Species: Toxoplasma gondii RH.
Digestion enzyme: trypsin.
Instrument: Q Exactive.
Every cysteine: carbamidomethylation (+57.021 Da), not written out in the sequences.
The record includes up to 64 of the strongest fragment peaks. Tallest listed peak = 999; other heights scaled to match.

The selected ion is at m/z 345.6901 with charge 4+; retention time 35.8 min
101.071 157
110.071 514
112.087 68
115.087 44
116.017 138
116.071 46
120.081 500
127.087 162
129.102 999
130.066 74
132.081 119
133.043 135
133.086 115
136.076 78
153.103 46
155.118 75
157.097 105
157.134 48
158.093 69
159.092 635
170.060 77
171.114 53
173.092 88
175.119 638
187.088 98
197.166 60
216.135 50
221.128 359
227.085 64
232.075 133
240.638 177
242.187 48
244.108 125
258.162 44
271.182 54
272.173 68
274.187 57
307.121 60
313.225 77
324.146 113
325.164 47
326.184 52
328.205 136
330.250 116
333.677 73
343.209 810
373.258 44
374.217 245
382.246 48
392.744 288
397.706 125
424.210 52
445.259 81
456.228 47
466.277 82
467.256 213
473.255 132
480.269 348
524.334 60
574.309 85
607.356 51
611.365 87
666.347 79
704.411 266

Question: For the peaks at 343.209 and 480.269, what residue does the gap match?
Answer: The spacing comes out at 137.060. That corresponds to histidine (H), residue mass 137.059.

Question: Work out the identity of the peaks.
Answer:
110.071 immonium H
112.087 immonium R-NH3
133.043 immonium C(cam)
158.093 y1-NH3
159.092 immonium W
175.119 y1
240.638 y4 2+
242.187 b2
313.225 b3
325.164 y5-NH3 2+
326.184 y3-NH3
333.677 y5 2+
343.209 y3
397.706 y7 2+
445.259 a4
456.228 b4-NH3
473.255 b4
480.269 y4
666.347 y5

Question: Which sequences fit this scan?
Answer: KIACIGAWHPAR (almost certain)

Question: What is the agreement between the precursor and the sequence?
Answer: Compared with the calculated m/z (345.6896), the error amounts to +1.5 ppm.

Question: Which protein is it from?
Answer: 60S ribosomal protein L3, putative (BN1205_068250, B9PMX8), residues 247 to 258.